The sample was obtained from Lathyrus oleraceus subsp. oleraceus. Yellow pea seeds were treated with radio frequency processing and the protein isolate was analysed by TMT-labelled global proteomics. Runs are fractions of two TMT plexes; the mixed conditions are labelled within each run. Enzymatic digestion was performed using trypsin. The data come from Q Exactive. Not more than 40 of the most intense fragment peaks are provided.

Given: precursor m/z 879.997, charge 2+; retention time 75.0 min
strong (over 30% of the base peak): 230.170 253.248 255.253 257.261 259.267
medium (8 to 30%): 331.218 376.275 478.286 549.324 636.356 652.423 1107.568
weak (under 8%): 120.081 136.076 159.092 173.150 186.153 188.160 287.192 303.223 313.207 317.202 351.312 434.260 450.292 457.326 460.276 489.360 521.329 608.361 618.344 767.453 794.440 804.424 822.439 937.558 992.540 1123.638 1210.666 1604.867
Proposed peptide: [TMT6plex]-TFASWGIDYLK[TMT6plex]
Est. probability: 99%
Modifications: a TMT 6/10/11-plex tag on the N-terminus and a TMT 6/10/11-plex tag on K11
Theoretical neutral mass: 1757.9758 Da
Intensity explained: 47%
Bonds covered: 9 of 10
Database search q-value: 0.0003
Observed mass: 1757.979 Da
Order taken from the database: G6-I7
Identified fragments:
  120.08 imm. F
  136.08 imm. Y
  159.09 imm. W
  230.17 tag ion
  303.22 a1
  331.22 b1
  376.28 y1
  450.29 a2
  460.28 b2-H2O
  478.29 b2
  489.36 y2
  521.33 a3
  549.32 b3
  608.36 a4
  618.34 b4-H2O
  636.36 b4
  652.42 y3
  767.45 y4
  794.44 a5
  804.42 b5-H2O
  822.44 b5
  937.56 y6
  992.54 b7
  1107.57 b8
  1123.64 y7
  1210.67 y8